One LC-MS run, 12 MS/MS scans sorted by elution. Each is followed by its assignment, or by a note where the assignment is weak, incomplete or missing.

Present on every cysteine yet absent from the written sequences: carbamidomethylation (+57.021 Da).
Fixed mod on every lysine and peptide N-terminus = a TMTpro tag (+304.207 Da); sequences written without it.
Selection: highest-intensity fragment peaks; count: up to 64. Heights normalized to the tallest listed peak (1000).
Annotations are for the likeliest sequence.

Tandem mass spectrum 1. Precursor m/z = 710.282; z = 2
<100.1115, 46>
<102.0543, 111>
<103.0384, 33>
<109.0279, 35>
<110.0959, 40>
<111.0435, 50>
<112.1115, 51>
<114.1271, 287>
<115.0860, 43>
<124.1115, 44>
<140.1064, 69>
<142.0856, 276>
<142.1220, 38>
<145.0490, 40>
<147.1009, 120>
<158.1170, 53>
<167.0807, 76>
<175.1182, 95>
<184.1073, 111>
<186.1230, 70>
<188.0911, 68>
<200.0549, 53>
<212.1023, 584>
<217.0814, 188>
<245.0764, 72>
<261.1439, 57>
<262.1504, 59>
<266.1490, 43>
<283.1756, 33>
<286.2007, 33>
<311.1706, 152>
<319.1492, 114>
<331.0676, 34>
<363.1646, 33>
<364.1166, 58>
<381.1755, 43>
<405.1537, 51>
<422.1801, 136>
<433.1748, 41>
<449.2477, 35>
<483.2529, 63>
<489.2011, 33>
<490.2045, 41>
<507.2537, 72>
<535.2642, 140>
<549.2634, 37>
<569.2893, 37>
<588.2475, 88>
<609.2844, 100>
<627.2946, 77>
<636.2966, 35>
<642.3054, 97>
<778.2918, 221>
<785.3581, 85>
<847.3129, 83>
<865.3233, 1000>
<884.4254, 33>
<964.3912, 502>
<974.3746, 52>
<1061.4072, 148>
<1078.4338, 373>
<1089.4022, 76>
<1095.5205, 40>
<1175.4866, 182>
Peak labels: 175.1182 (y1), 535.2642 (b2), 778.2918 (b3), 865.3233 (b4), 847.3129 (b4-H2O)
Proposed peptides:
1. DDY[+79.9663]ST[+79.9663]AQR - 40%
2. DDY[+79.9663]S[+79.9663]TAQR - 40%
3. something unlisted - 20%
Positional isomers that this scan does not fully resolve.

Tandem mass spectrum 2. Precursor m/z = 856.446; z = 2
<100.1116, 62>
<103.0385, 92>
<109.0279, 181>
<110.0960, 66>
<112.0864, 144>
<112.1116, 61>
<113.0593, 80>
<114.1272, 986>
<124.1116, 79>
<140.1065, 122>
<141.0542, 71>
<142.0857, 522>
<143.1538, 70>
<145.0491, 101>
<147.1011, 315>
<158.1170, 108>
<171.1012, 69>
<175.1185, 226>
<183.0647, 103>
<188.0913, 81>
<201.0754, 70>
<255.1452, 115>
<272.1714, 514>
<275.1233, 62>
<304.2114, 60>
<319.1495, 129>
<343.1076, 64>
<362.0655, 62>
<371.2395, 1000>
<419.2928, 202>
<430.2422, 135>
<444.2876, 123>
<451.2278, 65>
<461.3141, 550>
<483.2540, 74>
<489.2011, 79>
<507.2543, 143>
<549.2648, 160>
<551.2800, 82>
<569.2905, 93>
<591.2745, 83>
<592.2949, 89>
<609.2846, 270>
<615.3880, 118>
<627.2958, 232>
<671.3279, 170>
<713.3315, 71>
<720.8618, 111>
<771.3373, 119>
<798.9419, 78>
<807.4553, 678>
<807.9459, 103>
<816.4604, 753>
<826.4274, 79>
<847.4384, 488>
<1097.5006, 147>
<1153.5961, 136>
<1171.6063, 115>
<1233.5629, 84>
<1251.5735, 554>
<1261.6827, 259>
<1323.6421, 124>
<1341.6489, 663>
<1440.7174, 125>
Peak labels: 175.1185 (y1), 272.1714 (y2), 371.2395 (y3), 1097.5006 (y9), 1251.5735 (y11), 461.3141 (b1), 615.3880 (b3), 1341.6489 (b9), 671.3279 (b9++), 1440.7174 (b10), 720.8618 (b10++), 255.1452 (y2-NH3), 1233.5629 (y11-H2O), 1323.6421 (b9-H2O), 807.4553 (prec-H3PO4++), 847.4384 (prec-H2O++), 112.0864 (R-NH3 immonium)
Proposed peptides:
1. RPGPGTLY[+79.9663]DVPR - 90%

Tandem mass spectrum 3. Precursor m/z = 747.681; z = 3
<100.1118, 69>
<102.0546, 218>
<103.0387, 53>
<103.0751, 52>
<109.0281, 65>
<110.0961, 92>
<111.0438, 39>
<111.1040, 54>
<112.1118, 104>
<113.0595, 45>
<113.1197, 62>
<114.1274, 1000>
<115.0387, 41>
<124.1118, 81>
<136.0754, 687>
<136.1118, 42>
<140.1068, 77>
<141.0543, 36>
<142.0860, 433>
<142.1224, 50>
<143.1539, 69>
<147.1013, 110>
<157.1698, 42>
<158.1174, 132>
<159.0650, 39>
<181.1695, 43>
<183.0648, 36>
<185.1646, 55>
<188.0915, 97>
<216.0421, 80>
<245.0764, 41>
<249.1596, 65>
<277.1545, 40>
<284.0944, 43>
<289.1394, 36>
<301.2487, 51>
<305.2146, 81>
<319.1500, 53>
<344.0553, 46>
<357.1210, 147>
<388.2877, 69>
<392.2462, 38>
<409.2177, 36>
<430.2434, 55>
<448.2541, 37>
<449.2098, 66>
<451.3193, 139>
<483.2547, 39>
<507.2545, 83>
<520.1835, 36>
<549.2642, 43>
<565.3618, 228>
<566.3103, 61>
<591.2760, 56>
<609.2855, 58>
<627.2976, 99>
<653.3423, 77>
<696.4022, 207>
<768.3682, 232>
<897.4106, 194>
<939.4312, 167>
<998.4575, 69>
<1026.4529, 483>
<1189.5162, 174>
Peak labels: 451.3193 (y1), 565.3618 (y2), 696.4022 (y3), 939.4312 (y4), 392.2462 (b1), 566.3103 (b3), 653.3423 (b4), 768.3682 (b5), 897.4106 (b6), 1026.4529 (b7), 1189.5162 (b8), 998.4575 (a7), 520.1835 (int YIY[+79.9663]), 102.0546 (E immonium), 136.0754 (Y immonium), 216.0421 (Y(ph) immonium), 305.2146 (cleaved tag)
Proposed peptides:
1. SSSSDEEYIY[+79.9663]MNK - 99%

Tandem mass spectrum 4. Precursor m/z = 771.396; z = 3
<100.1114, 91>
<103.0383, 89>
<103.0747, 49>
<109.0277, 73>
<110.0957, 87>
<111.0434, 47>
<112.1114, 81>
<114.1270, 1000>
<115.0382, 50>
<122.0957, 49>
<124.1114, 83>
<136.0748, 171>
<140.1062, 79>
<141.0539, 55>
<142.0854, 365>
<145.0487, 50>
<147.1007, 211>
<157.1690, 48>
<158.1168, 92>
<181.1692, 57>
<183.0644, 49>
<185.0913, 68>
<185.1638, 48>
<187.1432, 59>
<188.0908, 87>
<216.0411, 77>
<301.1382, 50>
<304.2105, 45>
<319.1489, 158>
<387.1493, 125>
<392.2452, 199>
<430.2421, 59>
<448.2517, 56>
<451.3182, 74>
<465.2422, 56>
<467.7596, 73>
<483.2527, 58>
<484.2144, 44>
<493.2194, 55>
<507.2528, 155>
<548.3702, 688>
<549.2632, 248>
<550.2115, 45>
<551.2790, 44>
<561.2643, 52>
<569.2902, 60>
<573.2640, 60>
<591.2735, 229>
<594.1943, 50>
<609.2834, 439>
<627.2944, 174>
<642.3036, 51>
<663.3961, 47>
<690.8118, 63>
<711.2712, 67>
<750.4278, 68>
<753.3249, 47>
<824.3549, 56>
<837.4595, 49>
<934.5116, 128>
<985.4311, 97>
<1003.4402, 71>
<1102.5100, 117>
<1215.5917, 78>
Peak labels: 451.3182 (y1), 548.3702 (y2), 663.3961 (y3), 750.4278 (y4), 837.4595 (y5), 934.5116 (y6), 467.7596 (y6++), 392.2452 (b1), 1003.4402 (b6), 1102.5100 (b7), 1215.5917 (b8), 985.4311 (b6-H2O), 387.1493 (int PSSD), 711.2712 (int PPSY[+79.9663]SV), 136.0748 (Y immonium), 216.0411 (Y(ph) immonium)
Proposed peptides:
1. SPPSY[+79.9663]SVLYPSSDPK - 98%

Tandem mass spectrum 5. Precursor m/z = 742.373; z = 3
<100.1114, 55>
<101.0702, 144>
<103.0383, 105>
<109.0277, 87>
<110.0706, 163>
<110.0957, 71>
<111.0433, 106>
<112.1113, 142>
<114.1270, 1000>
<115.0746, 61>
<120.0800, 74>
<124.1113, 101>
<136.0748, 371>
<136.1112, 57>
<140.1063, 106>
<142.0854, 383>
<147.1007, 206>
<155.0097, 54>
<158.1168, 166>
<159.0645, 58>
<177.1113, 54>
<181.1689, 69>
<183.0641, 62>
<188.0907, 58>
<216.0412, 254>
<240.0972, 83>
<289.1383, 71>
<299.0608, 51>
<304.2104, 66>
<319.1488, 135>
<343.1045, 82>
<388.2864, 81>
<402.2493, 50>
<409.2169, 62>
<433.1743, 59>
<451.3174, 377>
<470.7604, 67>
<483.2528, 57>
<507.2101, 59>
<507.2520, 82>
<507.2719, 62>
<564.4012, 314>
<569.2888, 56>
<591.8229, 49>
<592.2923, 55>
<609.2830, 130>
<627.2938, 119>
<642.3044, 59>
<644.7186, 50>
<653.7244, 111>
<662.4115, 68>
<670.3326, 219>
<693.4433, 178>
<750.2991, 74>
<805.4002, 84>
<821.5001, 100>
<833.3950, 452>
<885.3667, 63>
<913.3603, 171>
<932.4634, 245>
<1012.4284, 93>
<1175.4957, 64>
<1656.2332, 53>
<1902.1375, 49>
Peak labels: 451.3174 (y1), 564.4012 (y2), 693.4433 (y3), 821.5001 (y4), 507.2719 (b2), 670.3326 (b3), 833.3950 (b4), 932.4634 (b5), 1175.4957 (b6), 402.2493 (y4-H2O++), 805.4002 (a4), 101.0702 (Q immonium), 136.0748 (Y immonium), 216.0412 (Y(ph) immonium)
Proposed peptides:
1. DSYYVY[+79.9663]TQQELK - 80%
2. DSYY[+79.9663]VYTQQELK - 15%
Positional isomers that this scan does not fully resolve.

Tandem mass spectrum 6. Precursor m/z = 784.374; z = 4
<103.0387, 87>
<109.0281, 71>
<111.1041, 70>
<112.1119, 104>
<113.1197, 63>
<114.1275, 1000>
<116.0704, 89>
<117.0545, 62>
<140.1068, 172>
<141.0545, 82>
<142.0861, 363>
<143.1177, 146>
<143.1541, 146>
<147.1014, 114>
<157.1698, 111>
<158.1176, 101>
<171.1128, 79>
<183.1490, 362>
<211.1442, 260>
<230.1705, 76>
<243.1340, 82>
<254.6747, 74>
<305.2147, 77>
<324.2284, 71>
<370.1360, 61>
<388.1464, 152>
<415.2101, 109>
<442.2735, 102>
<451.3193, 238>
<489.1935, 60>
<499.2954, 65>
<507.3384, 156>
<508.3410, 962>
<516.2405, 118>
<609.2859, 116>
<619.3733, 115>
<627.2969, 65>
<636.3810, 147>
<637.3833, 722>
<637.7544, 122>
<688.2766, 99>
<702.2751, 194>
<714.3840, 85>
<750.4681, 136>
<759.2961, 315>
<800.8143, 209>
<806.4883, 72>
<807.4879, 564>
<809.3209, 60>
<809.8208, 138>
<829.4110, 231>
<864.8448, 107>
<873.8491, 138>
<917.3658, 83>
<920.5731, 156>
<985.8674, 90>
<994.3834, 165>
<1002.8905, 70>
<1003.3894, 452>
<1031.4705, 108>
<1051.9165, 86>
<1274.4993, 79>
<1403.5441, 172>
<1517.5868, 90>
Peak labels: 442.2735 (y4), 609.2859 (y5), 499.2954 (b2), 829.4110 (b11++), 305.2147 (cleaved tag)
Proposed peptides:
1. GHFDAVQY[+79.9663]LLEHGASCLSRS[+79.9663]PLGR - 35%
2. GHFDAVQY[+79.9663]LLEHGASCLS[+79.9663]RSPLGR - 10%
3. GHFDAVQY[+79.9663]LLEHGAS[+79.9663]CLSRSPLGR - 5%
4. something unlisted - 50%
Positional isomers that this scan does not fully resolve.

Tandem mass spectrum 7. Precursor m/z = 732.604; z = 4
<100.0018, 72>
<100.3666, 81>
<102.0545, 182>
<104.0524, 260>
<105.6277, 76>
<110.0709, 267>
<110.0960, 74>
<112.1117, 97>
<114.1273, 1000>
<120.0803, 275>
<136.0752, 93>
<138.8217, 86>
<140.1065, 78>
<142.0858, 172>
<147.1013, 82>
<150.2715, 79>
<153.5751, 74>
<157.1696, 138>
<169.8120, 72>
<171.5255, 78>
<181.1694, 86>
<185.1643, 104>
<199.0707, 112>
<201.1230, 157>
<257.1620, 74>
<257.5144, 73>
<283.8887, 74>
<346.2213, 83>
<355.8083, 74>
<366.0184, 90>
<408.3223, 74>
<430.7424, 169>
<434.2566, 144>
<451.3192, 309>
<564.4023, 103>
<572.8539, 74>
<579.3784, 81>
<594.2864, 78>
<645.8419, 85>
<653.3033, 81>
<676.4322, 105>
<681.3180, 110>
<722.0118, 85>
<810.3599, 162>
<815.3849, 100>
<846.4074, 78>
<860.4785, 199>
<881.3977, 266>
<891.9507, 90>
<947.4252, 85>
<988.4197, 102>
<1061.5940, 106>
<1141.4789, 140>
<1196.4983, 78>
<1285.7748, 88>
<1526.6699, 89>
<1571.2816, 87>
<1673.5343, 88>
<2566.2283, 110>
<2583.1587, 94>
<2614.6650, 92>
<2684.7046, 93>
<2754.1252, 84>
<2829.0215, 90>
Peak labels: 451.3192 (y1), 579.3784 (y2), 676.4322 (y3), 434.2566 (b1), 594.2864 (b2), 681.3180 (b3), 810.3599 (b4), 881.3977 (b5), 1141.4789 (b7), 860.4785 (y5-H3PO4), 430.7424 (y5-H3PO4++), 102.0545 (E immonium), 104.0524 (M immonium)
Proposed peptides:
1. ECSEAMEVETSVISIDS[+79.9663]PQK - 98%

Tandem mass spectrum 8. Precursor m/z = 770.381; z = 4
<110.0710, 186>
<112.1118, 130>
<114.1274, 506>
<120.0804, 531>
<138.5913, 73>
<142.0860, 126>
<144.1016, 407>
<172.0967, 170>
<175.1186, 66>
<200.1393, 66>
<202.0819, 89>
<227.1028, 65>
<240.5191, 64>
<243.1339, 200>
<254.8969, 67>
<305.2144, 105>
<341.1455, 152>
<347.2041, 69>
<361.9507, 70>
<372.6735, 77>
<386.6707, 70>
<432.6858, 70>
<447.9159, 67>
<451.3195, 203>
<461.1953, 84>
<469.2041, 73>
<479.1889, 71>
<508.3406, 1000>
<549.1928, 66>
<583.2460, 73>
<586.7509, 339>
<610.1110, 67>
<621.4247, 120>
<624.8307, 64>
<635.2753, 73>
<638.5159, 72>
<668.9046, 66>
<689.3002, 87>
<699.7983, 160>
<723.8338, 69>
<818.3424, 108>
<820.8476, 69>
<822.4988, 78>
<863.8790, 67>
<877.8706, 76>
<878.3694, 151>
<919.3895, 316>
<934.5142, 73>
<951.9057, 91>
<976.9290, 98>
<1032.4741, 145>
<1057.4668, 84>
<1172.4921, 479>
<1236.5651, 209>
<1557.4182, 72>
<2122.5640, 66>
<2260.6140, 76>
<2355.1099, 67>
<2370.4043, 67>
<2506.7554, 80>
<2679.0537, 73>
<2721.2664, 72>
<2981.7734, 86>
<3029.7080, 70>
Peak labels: 451.3195 (y1), 508.3406 (y2), 621.4247 (y3), 822.4988 (y5), 386.6707 (b3++), 1057.4668 (b6), 1172.4921 (b7), 586.7509 (b7++), 635.2753 (b8++), 699.7983 (b9++), 820.8476 (b11++), 877.8706 (b12++), 934.5142 (y6-NH3), 341.1455 (int PEN), 469.2041 (int PENQ), 583.2460 (int PENQN), 110.0710 (H immonium), 120.0804 (F immonium), 305.2144 (cleaved tag), 878.3694 (b12++ isotope)
Proposed peptides:
1. SHY[+79.9663]ADVDPENQNFLLESNLGK - 99%

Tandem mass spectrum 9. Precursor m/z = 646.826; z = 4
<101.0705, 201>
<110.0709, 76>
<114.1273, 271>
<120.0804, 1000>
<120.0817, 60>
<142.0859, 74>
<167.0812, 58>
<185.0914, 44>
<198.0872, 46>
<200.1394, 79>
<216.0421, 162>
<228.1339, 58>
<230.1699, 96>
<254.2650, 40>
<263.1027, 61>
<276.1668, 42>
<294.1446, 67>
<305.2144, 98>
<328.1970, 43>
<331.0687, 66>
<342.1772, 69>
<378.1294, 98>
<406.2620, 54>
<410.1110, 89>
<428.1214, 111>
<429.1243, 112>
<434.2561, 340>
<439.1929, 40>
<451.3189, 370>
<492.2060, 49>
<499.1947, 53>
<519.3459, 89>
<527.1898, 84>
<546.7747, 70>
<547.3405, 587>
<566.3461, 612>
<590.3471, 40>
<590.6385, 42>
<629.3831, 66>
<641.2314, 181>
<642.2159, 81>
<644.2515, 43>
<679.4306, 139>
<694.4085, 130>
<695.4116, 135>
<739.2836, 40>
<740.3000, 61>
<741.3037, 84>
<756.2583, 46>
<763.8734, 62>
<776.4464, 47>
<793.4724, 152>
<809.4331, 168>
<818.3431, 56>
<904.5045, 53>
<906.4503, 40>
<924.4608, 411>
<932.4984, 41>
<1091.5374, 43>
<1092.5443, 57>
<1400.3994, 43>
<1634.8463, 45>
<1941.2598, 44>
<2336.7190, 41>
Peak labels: 451.3189 (y1), 566.3461 (y2), 679.4306 (y3), 793.4724 (y4), 434.2561 (b1), 547.3405 (b2), 694.4085 (b3), 809.4331 (b4), 924.4608 (b5), 776.4464 (y4-NH3), 904.5045 (y5-NH3), 906.4503 (b5-H2O), 406.2620 (a1), 519.3459 (a2), 167.0812 (int PS-H2O), 185.0914 (int PS), 200.1394 (int VQ-CO), 228.1339 (int VQ), 263.1027 (int FD), 331.0687 (int SY[+79.9663]), 342.1772 (int NVQ), 378.1294 (int FDD), 410.1110 (int PSY[+79.9663]-H2O), 428.1214 (int PSY[+79.9663]), 527.1898 (int PSY[+79.9663]V), 641.2314 (int PSY[+79.9663]VN), 740.3000 (int PSY[+79.9663]VNV), 101.0705 (Q immonium), 120.0804 (F immonium), 216.0421 (Y(ph) immonium), 305.2144 (cleaved tag)
Proposed peptides:
1. ELFDDPSY[+79.9663]VNVQNLDK - 70%
2. ELFDDPS[+79.9663]YVNVQNLDK - 25%
Positional isomers that this scan does not fully resolve.

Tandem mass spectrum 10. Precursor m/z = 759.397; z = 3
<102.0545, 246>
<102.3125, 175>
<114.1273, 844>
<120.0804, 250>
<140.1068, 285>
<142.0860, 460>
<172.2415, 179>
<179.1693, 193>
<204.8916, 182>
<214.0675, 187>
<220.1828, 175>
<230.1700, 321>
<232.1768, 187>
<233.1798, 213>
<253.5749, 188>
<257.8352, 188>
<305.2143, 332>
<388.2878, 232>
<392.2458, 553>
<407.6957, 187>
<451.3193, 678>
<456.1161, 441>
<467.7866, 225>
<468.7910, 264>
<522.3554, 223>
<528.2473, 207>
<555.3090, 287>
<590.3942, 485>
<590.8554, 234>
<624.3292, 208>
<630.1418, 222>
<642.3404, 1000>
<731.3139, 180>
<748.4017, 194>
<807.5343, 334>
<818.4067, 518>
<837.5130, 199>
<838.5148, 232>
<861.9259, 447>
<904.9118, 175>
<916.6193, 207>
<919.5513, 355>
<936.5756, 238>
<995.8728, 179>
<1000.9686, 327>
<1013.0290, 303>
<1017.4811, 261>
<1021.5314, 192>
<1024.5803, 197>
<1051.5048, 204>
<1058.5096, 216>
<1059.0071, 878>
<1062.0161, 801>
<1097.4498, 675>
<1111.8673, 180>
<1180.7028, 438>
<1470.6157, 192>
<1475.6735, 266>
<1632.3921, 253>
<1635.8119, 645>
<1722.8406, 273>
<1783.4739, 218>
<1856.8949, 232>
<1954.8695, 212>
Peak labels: 451.3193 (y1), 748.4017 (y3), 1180.7028 (y4), 590.8554 (y4++), 392.2458 (b1), 555.3090 (b2), 642.3404 (b3), 624.3292 (b3-H2O), 305.2143 (cleaved tag)
Proposed peptides:
1. SYST[+79.9663]ATTKCHK - 45%
2. SYSTATT[+79.9663]KCHK - 30%
3. SYSTAT[+79.9663]TKCHK - 10%
4. something unlisted - 15%
Positional isomers that this scan does not fully resolve.

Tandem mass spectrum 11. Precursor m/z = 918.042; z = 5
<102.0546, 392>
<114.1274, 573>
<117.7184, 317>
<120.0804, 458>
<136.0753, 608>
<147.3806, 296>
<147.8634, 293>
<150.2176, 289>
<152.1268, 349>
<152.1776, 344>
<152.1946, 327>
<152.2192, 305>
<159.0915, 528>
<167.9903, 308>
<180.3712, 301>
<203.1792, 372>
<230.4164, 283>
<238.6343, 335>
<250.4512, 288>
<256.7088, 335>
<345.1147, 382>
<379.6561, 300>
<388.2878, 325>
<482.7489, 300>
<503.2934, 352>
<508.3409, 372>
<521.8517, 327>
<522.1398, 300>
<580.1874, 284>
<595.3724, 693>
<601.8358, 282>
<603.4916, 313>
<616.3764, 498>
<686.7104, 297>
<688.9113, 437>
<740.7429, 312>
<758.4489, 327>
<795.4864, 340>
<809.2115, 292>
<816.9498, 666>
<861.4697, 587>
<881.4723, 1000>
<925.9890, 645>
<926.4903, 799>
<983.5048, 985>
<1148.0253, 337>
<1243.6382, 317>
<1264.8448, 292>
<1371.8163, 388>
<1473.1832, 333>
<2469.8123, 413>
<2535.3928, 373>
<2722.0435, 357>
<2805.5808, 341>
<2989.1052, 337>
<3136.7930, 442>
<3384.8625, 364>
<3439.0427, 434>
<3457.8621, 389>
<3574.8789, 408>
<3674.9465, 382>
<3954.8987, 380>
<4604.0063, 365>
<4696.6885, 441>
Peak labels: 503.2934 (y4), 616.3764 (y5), 758.4489 (y7), 688.9113 (y10++), 861.4697 (y13++), 925.9890 (y14++), 983.5048 (y15++), 816.9498 (b9++), 881.4723 (b10++), 102.0546 (E immonium), 120.0804 (F immonium), 159.0915 (W immonium), 926.4903 (y14++ isotope)
Proposed peptides:
1. LHKTEDGGWEWS[+79.9663]DDEFDEESEEGKAAISQLR - 90%

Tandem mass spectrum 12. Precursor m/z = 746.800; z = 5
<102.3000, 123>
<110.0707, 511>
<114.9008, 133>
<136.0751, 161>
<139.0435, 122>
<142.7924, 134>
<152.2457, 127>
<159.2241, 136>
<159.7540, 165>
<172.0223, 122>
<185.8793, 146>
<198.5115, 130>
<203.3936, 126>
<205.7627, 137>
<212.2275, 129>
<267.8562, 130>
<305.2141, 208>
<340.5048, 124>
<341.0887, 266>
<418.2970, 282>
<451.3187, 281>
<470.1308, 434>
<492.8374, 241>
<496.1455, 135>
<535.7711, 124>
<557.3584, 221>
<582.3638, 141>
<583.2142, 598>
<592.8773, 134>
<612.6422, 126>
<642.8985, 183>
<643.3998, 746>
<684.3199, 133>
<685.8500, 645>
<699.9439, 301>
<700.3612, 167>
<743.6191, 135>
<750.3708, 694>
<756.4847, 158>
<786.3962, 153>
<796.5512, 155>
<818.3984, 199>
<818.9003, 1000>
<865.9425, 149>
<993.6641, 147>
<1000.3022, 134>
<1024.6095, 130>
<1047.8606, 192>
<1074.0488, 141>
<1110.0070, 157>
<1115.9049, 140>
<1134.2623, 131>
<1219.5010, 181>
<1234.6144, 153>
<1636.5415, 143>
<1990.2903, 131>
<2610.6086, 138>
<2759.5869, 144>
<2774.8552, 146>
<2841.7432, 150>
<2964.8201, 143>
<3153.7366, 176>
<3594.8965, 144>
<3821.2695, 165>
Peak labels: 451.3187 (y1), 492.8374 (y3++), 557.3584 (y4++), 592.8773 (y5++), 643.3998 (y6++), 699.9439 (y7++), 756.4847 (y8++), 418.2970 (b1), 685.8500 (b10++), 750.3708 (b11++), 818.9003 (b12++), 1110.0070 (b16++), 341.0887 (int PY[+79.9663]), 470.1308 (int PY[+79.9663]E), 583.2142 (int PY[+79.9663]EL), 110.0707 (H immonium), 136.0751 (Y immonium), 305.2141 (cleaved tag)
Proposed peptides:
1. IHGSAAREEDEHPY[+79.9663]ELLLTAETKK - 90%

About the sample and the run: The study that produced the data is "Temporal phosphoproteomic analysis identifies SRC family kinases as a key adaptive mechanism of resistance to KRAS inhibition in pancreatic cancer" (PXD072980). Organism: Homo sapiens. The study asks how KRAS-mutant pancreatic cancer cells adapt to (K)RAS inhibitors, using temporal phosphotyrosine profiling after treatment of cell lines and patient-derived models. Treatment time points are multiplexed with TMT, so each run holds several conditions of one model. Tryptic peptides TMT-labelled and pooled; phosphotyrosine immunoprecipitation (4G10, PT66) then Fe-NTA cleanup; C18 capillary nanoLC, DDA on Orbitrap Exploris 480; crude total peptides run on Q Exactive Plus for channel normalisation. Recorded for this sample: strain: SW1990; material: pancreatic cancer cells. Proteolysis was carried out with trypsin. Acquisition details: instrument Orbitrap Exploris 480, fragmentation HCD.